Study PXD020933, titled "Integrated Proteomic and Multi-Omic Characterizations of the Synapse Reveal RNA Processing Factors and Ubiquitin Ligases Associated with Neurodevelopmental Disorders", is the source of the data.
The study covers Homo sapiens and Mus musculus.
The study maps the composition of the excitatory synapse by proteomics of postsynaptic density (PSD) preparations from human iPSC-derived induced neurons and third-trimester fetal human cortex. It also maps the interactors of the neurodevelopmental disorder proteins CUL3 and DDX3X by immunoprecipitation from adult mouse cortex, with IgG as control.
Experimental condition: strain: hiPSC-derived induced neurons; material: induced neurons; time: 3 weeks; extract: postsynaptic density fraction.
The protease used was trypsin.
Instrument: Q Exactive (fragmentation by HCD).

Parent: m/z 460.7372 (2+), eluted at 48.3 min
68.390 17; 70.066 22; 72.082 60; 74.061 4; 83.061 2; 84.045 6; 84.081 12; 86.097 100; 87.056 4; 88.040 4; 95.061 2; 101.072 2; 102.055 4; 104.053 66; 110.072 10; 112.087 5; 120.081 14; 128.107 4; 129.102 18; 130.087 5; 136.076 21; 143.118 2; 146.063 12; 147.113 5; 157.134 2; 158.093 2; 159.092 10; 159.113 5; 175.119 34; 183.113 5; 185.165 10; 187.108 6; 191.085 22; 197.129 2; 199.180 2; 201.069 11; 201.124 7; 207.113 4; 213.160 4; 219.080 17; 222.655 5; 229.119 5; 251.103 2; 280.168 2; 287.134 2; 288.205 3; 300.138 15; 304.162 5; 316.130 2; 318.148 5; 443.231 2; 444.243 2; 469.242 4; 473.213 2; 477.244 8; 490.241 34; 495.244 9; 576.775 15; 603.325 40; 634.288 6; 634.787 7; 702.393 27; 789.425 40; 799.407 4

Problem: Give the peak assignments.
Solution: 175.119 -> y1 +R | 304.162 -> y2 +E | 490.241 -> y3 +W | 603.325 -> y4 +I | 702.393 -> y5 +V | 789.425 -> y6 +S | 219.080 -> b2 +MS | 318.148 -> b3 +V | 158.093 -> y1-NH3 | 287.134 -> y2-NH3 | 473.213 -> y3-NH3 | 201.069 -> b2-H2O | 300.138 -> b3-H2O | 191.085 -> a2 | 159.113 -> internal SV-CO | 185.165 -> internal VI-CO | 187.108 -> internal SV | 213.160 -> internal VI | 316.130 -> internal WE | 72.082 -> immonium V | 84.045 -> immonium E-H2O | 86.097 -> immonium L/I | 102.055 -> immonium E | 104.053 -> immonium M | 112.087 -> immonium R-NH3 | 159.092 -> immonium W

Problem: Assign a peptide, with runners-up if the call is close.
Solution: MSVIWER (0.99)

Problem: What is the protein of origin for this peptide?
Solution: Dihydropyrimidinase-related protein 5 (DPYSL5, Q9BPU6, Homo sapiens), residues 355 to 361.